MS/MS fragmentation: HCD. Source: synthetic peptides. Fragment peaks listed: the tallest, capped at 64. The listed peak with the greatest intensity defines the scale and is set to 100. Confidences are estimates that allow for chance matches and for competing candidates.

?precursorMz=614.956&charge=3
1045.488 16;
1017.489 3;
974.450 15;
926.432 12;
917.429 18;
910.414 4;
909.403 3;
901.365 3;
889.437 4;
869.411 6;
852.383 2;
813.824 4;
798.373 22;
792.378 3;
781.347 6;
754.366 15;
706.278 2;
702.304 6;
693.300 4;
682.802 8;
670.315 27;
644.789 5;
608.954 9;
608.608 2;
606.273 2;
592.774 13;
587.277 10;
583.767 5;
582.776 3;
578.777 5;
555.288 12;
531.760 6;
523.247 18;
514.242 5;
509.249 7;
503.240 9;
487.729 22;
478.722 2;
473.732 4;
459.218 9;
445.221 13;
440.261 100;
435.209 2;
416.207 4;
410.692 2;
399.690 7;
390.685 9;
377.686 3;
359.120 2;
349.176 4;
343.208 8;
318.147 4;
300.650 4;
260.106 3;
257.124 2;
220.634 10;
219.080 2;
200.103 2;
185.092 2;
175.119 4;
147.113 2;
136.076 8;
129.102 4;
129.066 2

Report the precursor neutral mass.
From (m/z − 1.00728) × 3 we get 1841.846 Da.

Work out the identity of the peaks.
175.119: y1; 343.208: y3; 440.261: y4; 220.634: y4 2+; 555.288: y5; 670.315: y6; 798.373: y7; 399.690: y7 2+; 869.411: y8; 435.209: y8 2+; 926.432: y9; 792.378: y15 2+; 260.106: b2; 416.207: b3; 503.240: b4; 300.650: b5 2+; 349.176: b6 2+; 754.366: b7; 377.686: b7 2+; 917.429: b8; 459.218: b8 2+; 974.450: b9; 487.729: b9 2+; 1045.488: b10; 523.247: b10 2+; 587.277: b11 2+; 644.789: b12 2+; 702.304: b13 2+; 781.347: y7-NH3; 390.685: y7-H2O 2+; 852.383: y8-NH3; 909.403: y9-NH3; 478.722: b9-H2O 2+; 514.242: b10-H2O 2+; 693.300: b13-H2O 2+; 889.437: a8; 1017.489: a10; 608.954: parent-H2O 3+; 129.066: int(GA); 185.092: int(SP); 200.103: int(AQ); 257.124: int(GAQ); 318.147: int(PGY); 359.120: int(QDD); 136.076: immonium Y

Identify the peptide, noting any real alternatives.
{"MQRSPPGYGAQDDPPAR": "99%"}